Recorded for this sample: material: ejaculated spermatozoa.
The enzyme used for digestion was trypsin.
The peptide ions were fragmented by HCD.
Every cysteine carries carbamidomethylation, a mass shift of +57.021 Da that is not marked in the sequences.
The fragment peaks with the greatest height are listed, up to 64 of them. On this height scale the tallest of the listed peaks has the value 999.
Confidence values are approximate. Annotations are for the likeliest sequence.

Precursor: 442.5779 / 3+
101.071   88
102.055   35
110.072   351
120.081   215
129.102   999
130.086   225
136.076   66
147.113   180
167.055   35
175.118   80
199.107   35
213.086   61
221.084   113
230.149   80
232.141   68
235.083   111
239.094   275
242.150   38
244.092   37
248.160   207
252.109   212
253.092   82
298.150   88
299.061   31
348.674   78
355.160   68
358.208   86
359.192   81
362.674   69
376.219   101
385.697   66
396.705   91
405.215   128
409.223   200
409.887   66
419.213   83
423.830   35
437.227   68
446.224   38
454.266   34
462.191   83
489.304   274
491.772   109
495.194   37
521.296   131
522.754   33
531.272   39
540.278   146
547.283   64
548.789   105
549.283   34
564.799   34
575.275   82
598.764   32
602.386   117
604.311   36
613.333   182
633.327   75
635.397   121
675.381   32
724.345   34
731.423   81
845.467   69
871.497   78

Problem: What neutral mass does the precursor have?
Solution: 1324.712 Da = 3 × (m/z − 1.00728).

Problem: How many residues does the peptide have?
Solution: 11 residues in total.

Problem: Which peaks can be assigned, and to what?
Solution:
101.071 → imm Q
102.055 → imm E
110.072 → imm H
129.102 → y1-H2O
130.086 → y1-NH3
147.113 → y1
230.149 → b2
248.160 → y2
298.150 → b5++
358.208 → y3-H2O
359.192 → y3-NH3
362.674 → b6++
376.219 → y3
419.213 → b7++
489.304 → y4
491.772 → y8++
495.194 → internal NHNE
531.272 → b9-NH3++
540.278 → y9-NH3++
548.789 → y9++
602.386 → y5
731.423 → y6
845.467 → y7

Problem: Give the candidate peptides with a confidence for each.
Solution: TKNHNEIIQTK
Reliability: 99%

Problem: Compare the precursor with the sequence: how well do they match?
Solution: The m/z calculates to 442.5772, so the error is +1.5 ppm.

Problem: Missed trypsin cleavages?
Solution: The enzyme failed to cut after K2, giving a count of 1.